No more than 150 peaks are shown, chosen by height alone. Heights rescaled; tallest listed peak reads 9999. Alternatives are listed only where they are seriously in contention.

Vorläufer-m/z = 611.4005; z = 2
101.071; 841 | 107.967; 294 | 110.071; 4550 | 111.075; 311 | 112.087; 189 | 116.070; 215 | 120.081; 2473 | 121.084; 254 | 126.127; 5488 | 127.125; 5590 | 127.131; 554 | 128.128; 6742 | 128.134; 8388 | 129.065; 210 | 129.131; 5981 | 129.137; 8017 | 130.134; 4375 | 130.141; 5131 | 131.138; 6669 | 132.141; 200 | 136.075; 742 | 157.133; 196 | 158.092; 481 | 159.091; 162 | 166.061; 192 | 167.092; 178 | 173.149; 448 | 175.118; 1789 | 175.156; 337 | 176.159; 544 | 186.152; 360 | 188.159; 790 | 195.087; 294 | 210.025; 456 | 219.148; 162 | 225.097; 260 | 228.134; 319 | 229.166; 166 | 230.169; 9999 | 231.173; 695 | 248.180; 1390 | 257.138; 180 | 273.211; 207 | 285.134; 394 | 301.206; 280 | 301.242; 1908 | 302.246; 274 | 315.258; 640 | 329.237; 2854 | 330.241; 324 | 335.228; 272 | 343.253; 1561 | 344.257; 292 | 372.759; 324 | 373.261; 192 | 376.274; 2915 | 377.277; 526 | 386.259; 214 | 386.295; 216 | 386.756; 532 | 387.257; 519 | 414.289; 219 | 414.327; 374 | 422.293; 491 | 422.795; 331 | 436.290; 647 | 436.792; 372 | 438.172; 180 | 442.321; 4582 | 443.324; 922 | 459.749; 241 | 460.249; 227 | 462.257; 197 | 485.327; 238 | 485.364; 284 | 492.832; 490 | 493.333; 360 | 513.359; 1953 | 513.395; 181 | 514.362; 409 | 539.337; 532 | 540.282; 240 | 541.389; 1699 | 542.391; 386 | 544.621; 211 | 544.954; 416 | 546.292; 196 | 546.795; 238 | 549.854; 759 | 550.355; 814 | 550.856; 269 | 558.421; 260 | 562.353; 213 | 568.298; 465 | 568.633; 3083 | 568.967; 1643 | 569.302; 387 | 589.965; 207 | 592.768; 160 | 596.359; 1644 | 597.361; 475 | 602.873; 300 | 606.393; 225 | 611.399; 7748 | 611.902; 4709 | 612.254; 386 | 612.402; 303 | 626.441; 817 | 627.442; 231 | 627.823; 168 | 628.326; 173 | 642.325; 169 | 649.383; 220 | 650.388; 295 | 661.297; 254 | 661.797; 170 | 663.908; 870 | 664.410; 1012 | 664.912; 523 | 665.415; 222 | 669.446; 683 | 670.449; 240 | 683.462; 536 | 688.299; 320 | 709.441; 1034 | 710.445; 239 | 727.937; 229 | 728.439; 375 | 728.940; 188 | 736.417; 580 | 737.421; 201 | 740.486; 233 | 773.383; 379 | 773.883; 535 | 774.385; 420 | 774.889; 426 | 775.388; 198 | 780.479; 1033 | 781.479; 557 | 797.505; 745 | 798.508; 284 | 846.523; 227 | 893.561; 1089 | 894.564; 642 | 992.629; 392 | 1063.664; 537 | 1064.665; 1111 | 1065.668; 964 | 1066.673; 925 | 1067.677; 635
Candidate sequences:
  [TMT6plex]-VLALGYK[TMT6plex]	99%
Chemical formula: C53[13C]8H102N10[15N]2O13; Calculated mass: 1220.7898 Da; Matched intensity: 66%; Backbone bonds with an ion: 6 of 6; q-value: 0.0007; Measured neutral mass: 1220.786 Da; Stretches of unproven order: none
Explained peaks:
reporter: 126.127
reporter: 127.125
reporter: 127.131
reporter: 128.128
reporter: 128.134
reporter: 129.131
reporter: 129.137
reporter: 130.134
reporter: 130.141
reporter: 131.138
reporter isotope: 132.141
immonium Y: 136.075
tag ion: 230.169
tag ion isotope: 231.173
a1: 301.242
a1 isotope: 302.246
b1: 329.237
b1 isotope: 330.241
y1: 376.274
y1 isotope: 377.277
a2: 414.327
b2: 442.321
b2 isotope: 443.324
a3: 485.364
b3: 513.359
b3 isotope: 514.362
y2: 539.337
y3: 596.359
y3 isotope: 597.361
precursor++: 611.399
precursor++ isotope: 611.902
precursor++ 2nd isotope: 612.402
b4: 626.441
b4 isotope: 627.442
b5: 683.462
y4: 709.441
y4 isotope: 710.445
y5: 780.479
y5 isotope: 781.479
b6: 846.523
y6: 893.561
y6 isotope: 894.564

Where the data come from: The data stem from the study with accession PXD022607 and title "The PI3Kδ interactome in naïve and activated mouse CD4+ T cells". Organism(s): Mus musculus. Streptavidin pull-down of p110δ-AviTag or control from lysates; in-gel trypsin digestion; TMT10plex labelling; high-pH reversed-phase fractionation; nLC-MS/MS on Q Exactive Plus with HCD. Recorded for this sample: material: CD4+ T cell blasts; extract: streptavidin affinity purification; mixed: p110δ-AviTag vs control pull-down, unstimulated vs TCR-stimulated. Proteins were cut into peptides with trypsin. Tandem mass spectra were obtained on Q Exactive Plus by means of HCD fragmentation.